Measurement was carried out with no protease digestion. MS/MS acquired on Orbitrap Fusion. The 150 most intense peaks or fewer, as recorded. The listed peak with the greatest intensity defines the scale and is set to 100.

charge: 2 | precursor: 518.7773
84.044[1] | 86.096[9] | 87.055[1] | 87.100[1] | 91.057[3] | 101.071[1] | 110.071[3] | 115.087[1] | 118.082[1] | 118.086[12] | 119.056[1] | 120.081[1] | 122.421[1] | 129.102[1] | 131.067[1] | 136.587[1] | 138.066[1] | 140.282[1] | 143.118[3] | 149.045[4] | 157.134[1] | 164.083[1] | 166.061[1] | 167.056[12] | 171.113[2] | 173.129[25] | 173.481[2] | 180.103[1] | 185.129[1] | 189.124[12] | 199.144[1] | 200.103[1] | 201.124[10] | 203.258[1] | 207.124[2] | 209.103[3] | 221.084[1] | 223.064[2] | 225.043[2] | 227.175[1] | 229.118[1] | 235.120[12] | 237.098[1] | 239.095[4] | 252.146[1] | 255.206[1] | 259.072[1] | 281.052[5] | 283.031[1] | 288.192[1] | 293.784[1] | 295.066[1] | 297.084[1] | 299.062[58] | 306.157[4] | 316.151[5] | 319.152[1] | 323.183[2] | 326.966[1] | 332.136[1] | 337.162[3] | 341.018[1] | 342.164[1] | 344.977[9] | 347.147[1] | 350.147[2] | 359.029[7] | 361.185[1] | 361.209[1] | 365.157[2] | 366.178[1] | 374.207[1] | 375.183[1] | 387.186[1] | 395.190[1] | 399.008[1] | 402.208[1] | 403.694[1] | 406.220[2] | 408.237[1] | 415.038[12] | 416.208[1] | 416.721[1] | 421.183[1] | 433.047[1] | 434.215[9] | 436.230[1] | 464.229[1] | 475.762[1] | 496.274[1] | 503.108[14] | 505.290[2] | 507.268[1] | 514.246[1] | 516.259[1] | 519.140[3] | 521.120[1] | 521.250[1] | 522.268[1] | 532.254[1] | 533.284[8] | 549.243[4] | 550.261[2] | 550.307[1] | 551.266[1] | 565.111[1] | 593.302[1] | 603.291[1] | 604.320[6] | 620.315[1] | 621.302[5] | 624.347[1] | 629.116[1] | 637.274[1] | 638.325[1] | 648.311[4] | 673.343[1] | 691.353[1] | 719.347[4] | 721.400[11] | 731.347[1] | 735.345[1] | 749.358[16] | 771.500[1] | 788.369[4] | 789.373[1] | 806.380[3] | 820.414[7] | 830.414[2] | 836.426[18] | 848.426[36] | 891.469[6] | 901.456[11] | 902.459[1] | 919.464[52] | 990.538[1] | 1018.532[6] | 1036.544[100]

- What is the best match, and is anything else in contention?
  SLDPHAQVAV
Match probability: 0.99

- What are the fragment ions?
  84.044,immonium Q-NH3
86.096,immonium L/I
87.100,immonium L/I 13C
101.071,immonium Q
110.071,immonium H
118.086,y1
171.113,y2-H2O
173.129,a2
189.124,y2
200.103,int(AQ)
201.124,b2
207.124,int(PH-CO)
209.103,int(HA)
229.118,int(LD)
235.120,int(PH)
288.192,y3
306.157,int(PHA)
316.151,b3
337.162,int(HAQ)
350.147,int(DPH)
366.178,b7-H2O++
375.183,b7++
395.190,b4-H2O
416.208,b8-NH3++
421.183,int(DPHA)
434.215,int(PHAQ)
436.230,int(HAQV)
522.268,a5
532.254,b5-H2O
533.284,int(PHAQV)
550.261,b5
551.266,b5 13C
593.302,a6
603.291,b6-H2O
604.320,int(PHAQVA)
621.302,b6
624.347,y6
721.400,y7
731.347,b7-H2O
749.358,b7
830.414,b8-H2O
836.426,y8
848.426,b8
891.469,a9
901.456,b9-H2O
902.459,b9-H2O 13C
919.464,b9
1036.544,prec

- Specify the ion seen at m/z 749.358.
  m/z 749.358 = b7; the first 7 residues (SLDPHAQ), charge 1+.

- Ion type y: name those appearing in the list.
  y1, y2, y3, y6, y7 and y8.

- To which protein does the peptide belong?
  Glycogen debranching enzyme (AGL, P35573), residues 851 to 860.

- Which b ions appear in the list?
  b2, b3, b5, b6, b7, b8 and b9.